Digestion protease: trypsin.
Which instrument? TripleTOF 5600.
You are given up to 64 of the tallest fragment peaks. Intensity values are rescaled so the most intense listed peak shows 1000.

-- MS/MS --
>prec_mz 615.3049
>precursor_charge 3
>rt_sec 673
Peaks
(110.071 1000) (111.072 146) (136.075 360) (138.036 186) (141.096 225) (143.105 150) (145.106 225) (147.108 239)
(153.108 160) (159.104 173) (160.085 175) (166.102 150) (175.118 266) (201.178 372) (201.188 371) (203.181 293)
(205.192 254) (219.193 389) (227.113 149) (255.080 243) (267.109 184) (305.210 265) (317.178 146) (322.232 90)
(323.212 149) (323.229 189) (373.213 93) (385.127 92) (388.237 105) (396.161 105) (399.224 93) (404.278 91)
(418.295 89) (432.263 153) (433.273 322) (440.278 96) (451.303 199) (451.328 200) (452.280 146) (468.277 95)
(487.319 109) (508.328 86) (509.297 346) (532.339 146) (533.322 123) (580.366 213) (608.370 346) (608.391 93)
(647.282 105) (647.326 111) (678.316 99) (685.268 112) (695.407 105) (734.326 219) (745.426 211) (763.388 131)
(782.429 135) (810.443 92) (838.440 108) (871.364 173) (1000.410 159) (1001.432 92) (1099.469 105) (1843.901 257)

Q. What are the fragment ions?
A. immonium H 110.071, y1 175.118, intact tag 305.210, b4++ 373.213, int. HSGN 396.161, b1 452.280, b2 509.297, a3 580.366, b3 608.370, y5 647.282, y6 734.326, b4 745.426, y7 871.364, y8 1000.410, y9 1099.469, parent 1843.901

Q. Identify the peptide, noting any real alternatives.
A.
  (+304.21)-FGVHVEHSGNWDR, high, 99%

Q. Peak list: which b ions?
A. b1, b2, b3 and b4.

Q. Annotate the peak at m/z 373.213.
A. The peak at m/z 373.213 is b4++: the first 4 residues (FGVH), charge 2+.